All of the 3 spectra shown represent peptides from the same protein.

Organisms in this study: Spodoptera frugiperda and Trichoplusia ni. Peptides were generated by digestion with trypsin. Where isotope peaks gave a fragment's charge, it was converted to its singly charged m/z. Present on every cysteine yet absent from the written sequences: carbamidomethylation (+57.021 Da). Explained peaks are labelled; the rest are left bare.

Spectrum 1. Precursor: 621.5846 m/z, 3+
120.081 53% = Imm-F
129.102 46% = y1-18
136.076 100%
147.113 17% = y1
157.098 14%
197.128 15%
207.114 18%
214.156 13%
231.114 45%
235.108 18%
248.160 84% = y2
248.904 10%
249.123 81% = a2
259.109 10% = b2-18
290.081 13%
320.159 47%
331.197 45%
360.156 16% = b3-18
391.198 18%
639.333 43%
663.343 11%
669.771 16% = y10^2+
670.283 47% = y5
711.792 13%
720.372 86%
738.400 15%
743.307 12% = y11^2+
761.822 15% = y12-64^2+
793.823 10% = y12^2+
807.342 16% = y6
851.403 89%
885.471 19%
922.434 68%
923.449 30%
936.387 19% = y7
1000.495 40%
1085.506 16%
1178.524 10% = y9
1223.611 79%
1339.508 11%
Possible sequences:
- EFTM[Oxidation]CEIEHFCDTK (prob. 99%)

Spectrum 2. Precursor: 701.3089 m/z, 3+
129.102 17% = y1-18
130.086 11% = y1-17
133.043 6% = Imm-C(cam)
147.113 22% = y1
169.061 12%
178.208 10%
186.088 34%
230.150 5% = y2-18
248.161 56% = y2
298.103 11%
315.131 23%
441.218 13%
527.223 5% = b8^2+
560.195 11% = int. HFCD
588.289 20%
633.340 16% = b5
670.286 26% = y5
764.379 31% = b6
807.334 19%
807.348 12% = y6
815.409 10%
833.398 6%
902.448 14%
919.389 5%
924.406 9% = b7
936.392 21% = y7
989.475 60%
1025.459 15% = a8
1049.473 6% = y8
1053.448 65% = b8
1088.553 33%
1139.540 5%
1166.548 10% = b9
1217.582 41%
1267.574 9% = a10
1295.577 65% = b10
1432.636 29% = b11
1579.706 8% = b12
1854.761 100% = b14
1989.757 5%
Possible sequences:
- VREFTMCEIEHFCDTK (prob. 99%)

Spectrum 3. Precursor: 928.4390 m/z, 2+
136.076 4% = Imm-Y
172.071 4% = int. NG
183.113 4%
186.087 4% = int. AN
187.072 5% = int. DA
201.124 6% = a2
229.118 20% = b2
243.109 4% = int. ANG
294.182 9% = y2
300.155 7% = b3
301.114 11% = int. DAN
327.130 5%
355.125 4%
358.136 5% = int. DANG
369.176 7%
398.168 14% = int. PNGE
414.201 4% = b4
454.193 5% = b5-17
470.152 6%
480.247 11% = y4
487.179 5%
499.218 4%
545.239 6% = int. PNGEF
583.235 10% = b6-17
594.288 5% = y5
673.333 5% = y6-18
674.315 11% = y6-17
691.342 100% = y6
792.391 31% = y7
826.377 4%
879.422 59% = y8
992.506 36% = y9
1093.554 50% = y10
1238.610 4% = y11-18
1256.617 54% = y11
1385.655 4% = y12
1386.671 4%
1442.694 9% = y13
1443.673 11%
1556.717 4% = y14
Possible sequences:
- LDANGEYTLSTPNGEFK (prob. 99%)

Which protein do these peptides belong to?
Glycine--tRNA ligase (LOC113494610, A0A7E5VKI3, Trichoplusia ni).

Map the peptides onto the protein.
VREFTMCEIEHFCDTK (341-356), EFTMCEIEHFCDTK (343-356), LDANGEYTLSTPNGEFK (530-546).

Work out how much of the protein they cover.
Covered residues: 33/732 (5%).